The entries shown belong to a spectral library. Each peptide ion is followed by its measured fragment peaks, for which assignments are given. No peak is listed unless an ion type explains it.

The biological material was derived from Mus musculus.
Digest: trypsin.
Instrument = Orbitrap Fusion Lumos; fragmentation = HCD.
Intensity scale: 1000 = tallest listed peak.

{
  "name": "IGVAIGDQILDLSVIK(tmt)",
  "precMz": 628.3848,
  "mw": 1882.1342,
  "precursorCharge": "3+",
  "peak_list": [[171.113, 71, "b2"], [173.055, 32, "int(GD)"], [201.123, 97, "int(LS)"], [228.134, 58, "int(GVA)"], [229.118, 74, "int(LD)"], [230.170, 139, "whole tag"], [245.184, 26, "y2²⁺"], [270.181, 102, "b3"], [301.114, 107, "int(GDQ)"], [313.223, 88, "a4"], [341.218, 156, "b4"], [357.177, 49, "int(DQI)"], [376.275, 763, "y1"], [414.198, 81, "int(IGDQ)"], [426.307, 55, "a5"], [454.301, 37, "b5"], [489.359, 1000, "y2"], [588.428, 259, "y3"], [675.459, 247, "y4"], [736.397, 32, "b8-H2O"], [754.408, 122, "b8"], [788.540, 51, "y5"], [867.491, 95, "b9"], [903.569, 75, "y6"], [1016.649, 34, "y7"], [1095.603, 32, "b11"]]
}
Certainty: near certain